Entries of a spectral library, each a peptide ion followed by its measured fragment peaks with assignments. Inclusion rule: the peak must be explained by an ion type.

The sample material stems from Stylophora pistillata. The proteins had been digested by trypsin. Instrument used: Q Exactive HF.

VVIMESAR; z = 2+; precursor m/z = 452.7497
[158.092,24] [y_1-NH3] [171.149,604] [a_2] [175.119,178] [y_1] [185.165,53] [internal-VI-CO] [199.144,282] [b_2] [213.160,28] [internal-VI] [217.137,52] [internal-IM-CO] [245.132,30] [internal-IM]
[246.156,29] [y_2] [312.228,22] [b_3] [333.188,107] [y_3] [462.231,134] [y_4] [593.272,432] [y_5] [706.355,999] [y_6] [805.422,131] [y_7]
Est. probability: 99%

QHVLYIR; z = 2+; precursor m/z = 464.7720
[101.071,20] [a_1] [110.072,80] [imm H] [112.087,27] [imm R-NH3] [136.076,79] [imm Y] [158.092,55] [y_1-NH3] [175.119,403] [y_1] [209.140,34] [internal-HV-CO] [213.160,44] [internal-VL]
[237.134,49] [internal-HV] [248.114,274] [b_2-H2O] [249.098,783] [b_2-NH3] [249.160,54] [internal-LY-CO] [266.125,43] [b_2] [271.177,73] [y_2-NH3] [277.154,38] [internal-LY] [288.204,118] [y_2]
[347.183,54] [b_3-H2O] [348.167,262] [b_3-NH3] [365.194,26] [b_3] [376.223,43] [internal-VLY] [400.743,188] [y_6²⁺] [433.254,29] [y_3-H2O] [451.267,277] [y_3] [455.766,482] [p-H2O²⁺]
[456.258,104] [p-NH3²⁺] [460.264,29] [b_4-H2O] [461.251,59] [b_4-NH3] [564.350,722] [y_4] [623.328,23] [b_5-H2O] [624.313,20] [b_5-NH3] [663.419,999] [y_5] [800.476,52] [y_6]
Est. probability: 99%